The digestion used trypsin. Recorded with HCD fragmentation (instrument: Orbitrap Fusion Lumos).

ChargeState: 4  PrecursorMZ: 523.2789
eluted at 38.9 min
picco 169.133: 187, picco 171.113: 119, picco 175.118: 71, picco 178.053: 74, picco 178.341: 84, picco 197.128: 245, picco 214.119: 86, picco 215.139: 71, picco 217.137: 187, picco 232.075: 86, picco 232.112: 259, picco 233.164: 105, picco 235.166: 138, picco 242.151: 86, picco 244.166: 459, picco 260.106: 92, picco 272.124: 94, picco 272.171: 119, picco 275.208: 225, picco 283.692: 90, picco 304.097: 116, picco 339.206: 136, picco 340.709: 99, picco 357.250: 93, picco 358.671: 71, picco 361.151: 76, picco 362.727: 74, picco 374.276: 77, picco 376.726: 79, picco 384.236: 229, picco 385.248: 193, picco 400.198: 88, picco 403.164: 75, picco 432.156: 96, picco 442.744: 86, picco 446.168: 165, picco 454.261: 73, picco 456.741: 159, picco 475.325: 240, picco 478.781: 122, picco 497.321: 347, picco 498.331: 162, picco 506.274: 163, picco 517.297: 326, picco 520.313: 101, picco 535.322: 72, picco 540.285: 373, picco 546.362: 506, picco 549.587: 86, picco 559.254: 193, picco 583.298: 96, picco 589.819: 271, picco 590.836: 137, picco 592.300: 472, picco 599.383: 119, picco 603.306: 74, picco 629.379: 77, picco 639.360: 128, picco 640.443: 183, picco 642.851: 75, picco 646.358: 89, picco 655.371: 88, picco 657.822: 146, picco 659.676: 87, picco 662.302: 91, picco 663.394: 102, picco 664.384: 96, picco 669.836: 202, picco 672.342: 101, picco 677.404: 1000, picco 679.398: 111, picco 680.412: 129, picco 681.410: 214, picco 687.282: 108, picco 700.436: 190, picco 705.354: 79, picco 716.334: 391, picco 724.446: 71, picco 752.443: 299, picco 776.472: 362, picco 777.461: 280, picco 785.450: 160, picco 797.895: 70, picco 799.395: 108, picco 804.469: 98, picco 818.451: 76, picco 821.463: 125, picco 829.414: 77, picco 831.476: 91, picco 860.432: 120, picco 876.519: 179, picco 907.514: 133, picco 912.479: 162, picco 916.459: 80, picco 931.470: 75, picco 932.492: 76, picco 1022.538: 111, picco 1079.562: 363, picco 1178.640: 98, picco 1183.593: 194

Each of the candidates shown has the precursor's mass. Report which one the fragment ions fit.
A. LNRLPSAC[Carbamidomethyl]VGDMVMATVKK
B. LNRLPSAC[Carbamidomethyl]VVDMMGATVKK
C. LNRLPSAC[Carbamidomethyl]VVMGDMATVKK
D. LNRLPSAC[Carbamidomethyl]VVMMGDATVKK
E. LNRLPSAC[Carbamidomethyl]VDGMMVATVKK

Answer: A (LNRLPSAC[Carbamidomethyl]VGDMVMATVKK). Matched b and y ions stand at 28 for A, 19 for B, 21 for C, 19 for D and 25 for E.

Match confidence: very strong
Explained peaks:
* 232.075 = int. AC[Carbamidomethyl]
* 232.112 = int. C[Carbamidomethyl]V-CO
* 260.106 = int. C[Carbamidomethyl]V
* 272.124 = int. VGD
* 275.208 = y2
* 304.097 = int. GDM
* 339.206 = y6++
* 357.250 = y3-NH3
* 374.276 = y3
* 376.726 = b7++
* 384.236 = b3
* 403.164 = int. VGDM
* 432.156 = int. C[Carbamidomethyl]VGD
* 454.261 = y8++
* 456.741 = b8++
* 475.325 = y4
* 497.321 = b4
* 506.274 = b9++
* 540.285 = y10++
* 546.362 = y5
* 583.298 = b11-H2O++
* 589.819 = y11++
* 592.300 = b11++
* 657.822 = b12++
* 659.676 = y18+++
* 663.394 = b6-H2O
* 664.384 = b6-NH3
* 669.836 = y12++
* 677.404 = y6
* 681.410 = b6
* 705.354 = y13++
* 724.446 = a7
* 752.443 = b7
* 776.472 = y7
* 799.395 = b15-H2O++
* 907.514 = y8
* 912.479 = b8
* 1022.538 = y9
* 1079.562 = y10
* 1178.640 = y11
* 1183.593 = b11